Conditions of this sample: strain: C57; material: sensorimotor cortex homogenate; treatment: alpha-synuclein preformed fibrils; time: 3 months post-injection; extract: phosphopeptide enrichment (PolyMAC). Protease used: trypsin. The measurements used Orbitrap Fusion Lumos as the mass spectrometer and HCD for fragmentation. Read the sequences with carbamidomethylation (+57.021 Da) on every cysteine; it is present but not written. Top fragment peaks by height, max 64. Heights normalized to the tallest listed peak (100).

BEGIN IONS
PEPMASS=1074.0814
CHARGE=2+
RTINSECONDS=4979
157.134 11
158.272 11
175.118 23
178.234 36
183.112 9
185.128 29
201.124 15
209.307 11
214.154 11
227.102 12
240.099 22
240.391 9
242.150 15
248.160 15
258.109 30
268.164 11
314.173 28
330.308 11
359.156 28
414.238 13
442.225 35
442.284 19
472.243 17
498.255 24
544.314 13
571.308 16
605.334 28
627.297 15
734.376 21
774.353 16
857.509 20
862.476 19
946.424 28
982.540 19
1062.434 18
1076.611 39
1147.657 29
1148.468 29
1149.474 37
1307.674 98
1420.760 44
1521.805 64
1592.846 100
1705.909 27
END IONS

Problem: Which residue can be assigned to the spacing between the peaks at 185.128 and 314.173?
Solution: Spacing 129.045 -> glutamate (E), residue mass 129.043.

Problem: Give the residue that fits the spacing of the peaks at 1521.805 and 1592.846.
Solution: Spacing 71.041 -> alanine (A), residue mass 71.037.

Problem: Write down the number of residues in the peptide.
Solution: 19 residues in total.

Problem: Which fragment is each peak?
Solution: 175.118 y(1), 442.284 y(4), 605.334 y(5), 734.376 y(6), 862.476 y(7), 1076.611 y(9), 1147.657 y(10), 1307.674 y(11), 1420.760 y(12), 1521.805 y(13), 1592.846 y(14), 185.128 b(2), 314.173 b(3), 442.225 b(4), 1705.909 b(15), 157.134 a(2), 214.154 int(QI-CO), 240.099 int(EQ-H2O), 242.150 int(QI), 258.109 int(EQ), 268.164 int(PAV)

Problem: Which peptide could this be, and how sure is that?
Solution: LAEQIATLCATLKEYPAVR, firm